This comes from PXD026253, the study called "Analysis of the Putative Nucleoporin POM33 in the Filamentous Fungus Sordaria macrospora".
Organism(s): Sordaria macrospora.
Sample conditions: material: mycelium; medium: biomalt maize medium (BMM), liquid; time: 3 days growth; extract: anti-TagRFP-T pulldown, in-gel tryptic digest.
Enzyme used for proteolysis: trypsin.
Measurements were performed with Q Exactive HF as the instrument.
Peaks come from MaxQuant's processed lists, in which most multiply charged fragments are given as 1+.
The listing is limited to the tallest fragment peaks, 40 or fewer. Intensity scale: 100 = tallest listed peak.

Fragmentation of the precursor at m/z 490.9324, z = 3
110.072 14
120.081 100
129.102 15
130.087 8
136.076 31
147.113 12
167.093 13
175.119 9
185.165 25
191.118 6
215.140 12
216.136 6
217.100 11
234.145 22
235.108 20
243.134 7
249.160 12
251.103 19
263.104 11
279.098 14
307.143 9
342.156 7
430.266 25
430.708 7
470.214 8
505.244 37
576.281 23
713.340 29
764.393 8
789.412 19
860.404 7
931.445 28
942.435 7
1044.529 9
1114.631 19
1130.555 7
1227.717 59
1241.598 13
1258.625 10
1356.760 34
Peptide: VLQFH(+57.02)PFDPVSK (confidence 70%) or other (confidence 30%)
Precursor neutral mass: 1469.775 Da
Peak assignments:
110.072 14 immonium H
120.081 100 immonium F
129.102 15 y1-H2O
130.087 8 y1-NH3
136.076 31 ?
147.113 12 y1
167.093 13 ?
175.119 9 ?
185.165 25 a2
191.118 6 ?
215.140 12 ?
216.136 6 y2-H2O
217.100 11 ?
234.145 22 y2
235.108 20 ?
243.134 7 ?
249.160 12 ?
251.103 19 ?
263.104 11 ?
279.098 14 ?
307.143 9 ?
342.156 7 ?
430.266 25 y4
430.708 7 ?
470.214 8 internal-QFH(+57.02)
505.244 37 ?
576.281 23 ?
713.340 29 ?
764.393 8 ?
789.412 19 y7
860.404 7 ?
931.445 28 ?
942.435 7 ?
1044.529 9 ?
1114.631 19 ?
1130.555 7 y9
1227.717 59 ?
1241.598 13 y10-NH3
1258.625 10 y10
1356.760 34 ?